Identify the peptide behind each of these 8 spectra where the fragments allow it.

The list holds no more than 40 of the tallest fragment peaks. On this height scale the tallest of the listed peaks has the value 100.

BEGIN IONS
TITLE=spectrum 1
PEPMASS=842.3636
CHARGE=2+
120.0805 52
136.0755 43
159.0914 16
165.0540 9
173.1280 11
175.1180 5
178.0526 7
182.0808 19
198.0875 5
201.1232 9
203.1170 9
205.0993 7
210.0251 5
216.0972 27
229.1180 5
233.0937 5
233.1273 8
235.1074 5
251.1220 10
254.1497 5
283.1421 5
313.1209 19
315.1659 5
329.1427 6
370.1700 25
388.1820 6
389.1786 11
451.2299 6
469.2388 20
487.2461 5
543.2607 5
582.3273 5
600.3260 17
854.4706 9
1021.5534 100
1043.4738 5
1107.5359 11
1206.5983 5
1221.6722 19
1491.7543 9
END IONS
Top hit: NTATVLDSDGSYFMY
Posterior probability: 90%
Peptide ends: one end was not made by the enzyme
Fragment assignments: 120.08 imm. F; 136.08 imm. Y; 216.10 b2; 370.17 b4-18; 469.24 b5-18; 182.08 y1; 313.12 y2; 173.13 int. TV-28; 201.12 int. TV; 388.18 b4; 582.33 b6-18; 487.25 b5; 198.09 b2-18; 229.12 int. LD

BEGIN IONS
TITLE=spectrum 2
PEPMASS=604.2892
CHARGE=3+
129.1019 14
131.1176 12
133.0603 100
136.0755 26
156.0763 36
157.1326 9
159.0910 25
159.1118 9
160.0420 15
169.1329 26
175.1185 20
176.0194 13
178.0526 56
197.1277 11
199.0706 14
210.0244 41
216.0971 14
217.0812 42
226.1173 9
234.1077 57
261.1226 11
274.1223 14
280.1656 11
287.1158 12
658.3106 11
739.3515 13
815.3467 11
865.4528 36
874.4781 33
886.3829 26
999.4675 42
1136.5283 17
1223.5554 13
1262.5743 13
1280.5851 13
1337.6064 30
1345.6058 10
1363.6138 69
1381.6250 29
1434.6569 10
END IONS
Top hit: LC[+57.0215]QHFEALHSGTPVTN
Posterior probability: 99%
From protein: Sperm acrosome-associated protein 9 (Spaca9, Q7TPM5) | Peptide ends: one end was not made by the enzyme
Fragment assignments: 133.06 y1; 1363.61 b12-18; 234.11 y2; 999.47 b8; 217.08 y2-17; 1381.63 b12; 886.38 b7; 169.13 int. PV-28; 1136.53 b9; 274.12 b2; 216.10 y2-18; 1223.56 b10; 1280.59 b11; 1262.57 b11-18; 197.13 int. PV; 815.35 b6

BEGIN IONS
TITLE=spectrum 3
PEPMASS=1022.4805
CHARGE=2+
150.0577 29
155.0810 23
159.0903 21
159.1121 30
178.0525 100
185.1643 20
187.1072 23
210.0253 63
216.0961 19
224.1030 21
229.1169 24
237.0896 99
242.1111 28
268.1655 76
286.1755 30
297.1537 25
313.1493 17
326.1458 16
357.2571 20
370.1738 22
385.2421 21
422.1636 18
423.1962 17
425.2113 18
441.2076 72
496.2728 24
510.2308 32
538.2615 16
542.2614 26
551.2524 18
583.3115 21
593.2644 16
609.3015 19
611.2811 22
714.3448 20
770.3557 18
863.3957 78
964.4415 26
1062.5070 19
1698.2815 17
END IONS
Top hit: ATLVESSTSGFTPSGAGASVSM
Posterior probability: 90%
From protein: Nuclear autoantigenic sperm protein (Nasp, Q99MD9) | Peptide ends: one end was not made by the enzyme
Fragment assignments: 237.09 y2; 863.40 y10; 268.17 b3-18; 441.21 int. PSGAGA; 286.18 b3; 150.06 y1; 242.11 int. PSG; 964.44 y11; 496.27 b5-18; 155.08 b2-18; 370.17 int. PSGAG; 583.31 b6-18; 385.24 b4; 224.10 int. PSG-18; 216.10 int. SGA; 1062.51 b11-18; 551.25 y6; 313.15 int. PSGA; 423.20 y4

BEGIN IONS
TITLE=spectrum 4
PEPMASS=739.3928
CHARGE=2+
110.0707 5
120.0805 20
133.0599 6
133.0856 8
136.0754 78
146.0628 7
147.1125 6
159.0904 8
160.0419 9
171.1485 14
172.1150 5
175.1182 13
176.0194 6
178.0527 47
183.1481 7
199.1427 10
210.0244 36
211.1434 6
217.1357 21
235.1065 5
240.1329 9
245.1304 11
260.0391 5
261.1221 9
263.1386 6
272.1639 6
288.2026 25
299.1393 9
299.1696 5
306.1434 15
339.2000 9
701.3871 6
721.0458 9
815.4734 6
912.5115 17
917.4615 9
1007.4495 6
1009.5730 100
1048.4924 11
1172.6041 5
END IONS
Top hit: AAYYPPSQIAQLR
Posterior probability: 99%
From protein: Polyadenylate-binding protein 1 (Pabpc1, P29341)
Fragment assignments: 1009.57 y9; 136.08 imm. Y; 288.20 y2; 912.51 y8; 306.14 b3; 175.12 y1; 261.12 int. YP; 815.47 y7; 235.11 int. AY

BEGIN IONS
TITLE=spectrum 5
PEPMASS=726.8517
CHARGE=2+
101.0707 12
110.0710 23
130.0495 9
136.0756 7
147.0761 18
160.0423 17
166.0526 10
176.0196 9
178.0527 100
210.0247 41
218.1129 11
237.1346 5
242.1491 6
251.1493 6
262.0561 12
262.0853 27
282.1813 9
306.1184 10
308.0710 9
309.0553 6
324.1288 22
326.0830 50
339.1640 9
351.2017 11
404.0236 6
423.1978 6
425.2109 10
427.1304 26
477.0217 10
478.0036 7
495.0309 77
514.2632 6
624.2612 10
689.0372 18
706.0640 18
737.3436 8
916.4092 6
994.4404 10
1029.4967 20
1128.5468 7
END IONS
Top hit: EGHVLQTFDYSR with an M+1 precursor
Posterior probability: 70%
Fragment assignments: 110.07 imm. H; 324.13 b3; 1029.50 y8; 101.07 imm. Q; 425.21 y3; 306.12 b3-18; 1128.55 y9; 136.08 imm. Y; 916.41 y7; 423.20 b4

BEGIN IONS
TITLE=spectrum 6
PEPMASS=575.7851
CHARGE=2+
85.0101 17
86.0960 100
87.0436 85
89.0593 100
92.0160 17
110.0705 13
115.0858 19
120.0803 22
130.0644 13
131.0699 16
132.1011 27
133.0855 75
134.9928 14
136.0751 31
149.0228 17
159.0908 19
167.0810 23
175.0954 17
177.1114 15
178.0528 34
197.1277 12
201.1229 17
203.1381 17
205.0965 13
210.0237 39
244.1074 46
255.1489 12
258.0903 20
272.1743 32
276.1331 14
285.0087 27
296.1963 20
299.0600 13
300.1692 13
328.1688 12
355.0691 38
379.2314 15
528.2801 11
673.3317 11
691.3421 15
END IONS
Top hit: MPVVTYPC[+57.0215]AL
Posterior probability: 85%
From protein: Tudor domain-containing protein 6 (Tdrd6, P61407) | Peptide ends: one end was not made by the enzyme
Fragment assignments: 86.10 imm. L/I; 136.08 imm. Y; 132.10 y1; 296.20 int. PVV; 203.14 y2; 691.34 b6; 300.17 a3; 328.17 b3; 673.33 b6-18; 528.28 b5

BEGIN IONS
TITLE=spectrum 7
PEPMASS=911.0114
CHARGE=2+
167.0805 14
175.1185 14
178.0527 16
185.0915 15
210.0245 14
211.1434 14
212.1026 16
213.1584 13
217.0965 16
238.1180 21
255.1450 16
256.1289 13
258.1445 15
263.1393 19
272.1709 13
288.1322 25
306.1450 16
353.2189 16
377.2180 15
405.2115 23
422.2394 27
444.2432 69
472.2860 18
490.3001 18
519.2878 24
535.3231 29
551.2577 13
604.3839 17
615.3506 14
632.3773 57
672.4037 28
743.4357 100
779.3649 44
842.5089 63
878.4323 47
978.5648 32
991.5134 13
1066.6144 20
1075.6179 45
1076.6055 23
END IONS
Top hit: FSAVLVEPPPLNLPSAGL
Posterior probability: 85%
From protein: Transcription intermediary factor 1-beta (Trim28, Q62318) | Peptide ends: one end was not made by the enzyme
Fragment assignments: 444.24 y5; 632.38 int. PPPLNL; 1075.62 y11; 978.56 y10; 535.32 int. PPLNL; 422.24 int. PPLN; 288.13 b3-18; 405.21 b4; 238.12 int. PSA-18; 217.10 b2-18; 306.15 b3; 258.14 int. SAV; 377.22 a4; 256.13 int. PSA

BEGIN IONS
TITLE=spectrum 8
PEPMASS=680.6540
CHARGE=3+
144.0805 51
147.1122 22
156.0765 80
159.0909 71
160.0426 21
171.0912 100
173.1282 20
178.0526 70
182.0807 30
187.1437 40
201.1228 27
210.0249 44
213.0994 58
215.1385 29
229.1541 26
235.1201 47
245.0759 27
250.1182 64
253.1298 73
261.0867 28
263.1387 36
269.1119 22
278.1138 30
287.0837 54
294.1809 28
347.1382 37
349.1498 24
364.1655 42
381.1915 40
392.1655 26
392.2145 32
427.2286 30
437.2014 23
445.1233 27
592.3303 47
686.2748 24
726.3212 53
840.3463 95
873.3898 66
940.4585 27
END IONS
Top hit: ITPPVTC[+57.0215]GNFIGPC[+57.0215]C[+57.0215]LPH
Posterior probability: 90%
From protein: Acrosin (Acr, P23578) | Peptide ends: one end was not made by the enzyme
Fragment assignments: 840.35 y7; 156.08 y1; 253.13 y2; 235.12 y2-18; 187.14 a2; 215.14 b2; 294.18 b3-18; 940.46 b9; 392.17 y6^2; 686.27 y5

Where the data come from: The sample originates from Mus musculus. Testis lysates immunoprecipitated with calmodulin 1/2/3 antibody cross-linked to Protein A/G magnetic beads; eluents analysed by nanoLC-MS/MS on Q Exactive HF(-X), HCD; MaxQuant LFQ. Proteins were digested with trypsin. Run on Q Exactive HF. Peaks come from MaxQuant's processed lists, in which most multiply charged fragments are given as 1+.